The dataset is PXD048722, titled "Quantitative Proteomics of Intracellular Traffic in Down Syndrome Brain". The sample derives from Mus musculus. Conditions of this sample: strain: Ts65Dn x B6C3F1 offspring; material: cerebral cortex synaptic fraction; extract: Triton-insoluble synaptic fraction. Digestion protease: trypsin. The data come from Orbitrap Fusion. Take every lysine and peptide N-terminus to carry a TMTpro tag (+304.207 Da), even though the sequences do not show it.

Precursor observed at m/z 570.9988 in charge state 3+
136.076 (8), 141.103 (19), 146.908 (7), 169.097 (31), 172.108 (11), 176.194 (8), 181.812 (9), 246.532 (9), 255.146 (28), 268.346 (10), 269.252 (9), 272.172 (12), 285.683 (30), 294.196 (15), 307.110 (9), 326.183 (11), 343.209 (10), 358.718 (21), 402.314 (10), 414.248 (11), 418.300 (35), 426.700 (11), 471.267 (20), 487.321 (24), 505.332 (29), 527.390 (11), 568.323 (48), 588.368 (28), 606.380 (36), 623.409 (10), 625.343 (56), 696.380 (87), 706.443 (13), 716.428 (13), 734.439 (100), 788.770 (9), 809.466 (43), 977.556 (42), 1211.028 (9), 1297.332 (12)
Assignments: y(2) +PR 272.172, y(3) +A 343.209, y(3) 2+ 172.108, y(4) +A 414.248, y(5) +G 471.267, y(6) +P 568.323, y(7) +G 625.343, y(8) +A 696.380, y(9) +L 809.466, y(11) +PA 977.556, b(1) +L 418.300, b(2) +S 505.332, b(3) +T 606.380, b(4) +Q 734.439, y(2)-NH3 255.146, y(3)-NH3 326.183, b(2)-H2O 487.321, b(3)-H2O 588.368, b(4)-H2O 716.428, a(4) 706.443, int PA-CO 141.103, int PA 169.097
Sequence: LSTQPALAGPGAAPR
How sure: 0.99
Molecular formula: C69[13C]7H128N20[15N]2O22
Explained intensity: 77%
Protein's organism: Mus musculus
Measured neutral mass: 1709.975 Da